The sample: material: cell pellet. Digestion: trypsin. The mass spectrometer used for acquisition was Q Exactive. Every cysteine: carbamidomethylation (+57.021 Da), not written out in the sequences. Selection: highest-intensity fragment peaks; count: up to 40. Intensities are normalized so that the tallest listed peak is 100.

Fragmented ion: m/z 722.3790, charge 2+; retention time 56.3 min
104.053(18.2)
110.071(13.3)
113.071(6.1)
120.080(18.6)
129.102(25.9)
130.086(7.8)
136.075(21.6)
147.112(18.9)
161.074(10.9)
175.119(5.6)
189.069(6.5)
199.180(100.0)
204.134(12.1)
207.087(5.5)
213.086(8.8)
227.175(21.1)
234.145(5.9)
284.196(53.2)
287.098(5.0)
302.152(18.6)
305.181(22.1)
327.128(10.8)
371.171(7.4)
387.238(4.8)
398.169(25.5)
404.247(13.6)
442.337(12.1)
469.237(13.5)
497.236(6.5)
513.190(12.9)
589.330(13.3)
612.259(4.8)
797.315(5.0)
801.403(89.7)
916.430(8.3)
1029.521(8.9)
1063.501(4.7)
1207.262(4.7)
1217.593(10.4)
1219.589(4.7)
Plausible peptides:
#1 IIGMLDPDNAVTGK (99%)
PTMs: none
Formula: C62H106N16O21S
Calculated monoisotopic mass: 1442.7439 Da
Mass error: -0.3 ppm
Matched intensity: 77%
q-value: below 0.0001
Neutral mass: 1442.743 Da
Order not fixed by the main ion series: P7-D8, N9-A10
Peaks accounted for: y1 +K 147.112 | y2 +G 204.134 | y3 +T 305.181 | y4 +V 404.247 | y6 +NA 589.330 | y8 +PD 801.403 | y9 +D 916.430 | y10 +L 1029.521 | y12 +GM 1217.593 | b2 +II 227.175 | b3 +G 284.196 | y1-18 129.102 | y1-17 130.086 | a2 199.180 | GM-28 internal 161.074 | GM internal 189.069 | DP internal 213.086 | IGM internal 302.152 | PDN internal 327.128 | PDNA internal 398.169 | PDNAV internal 497.236 | immonium M 104.053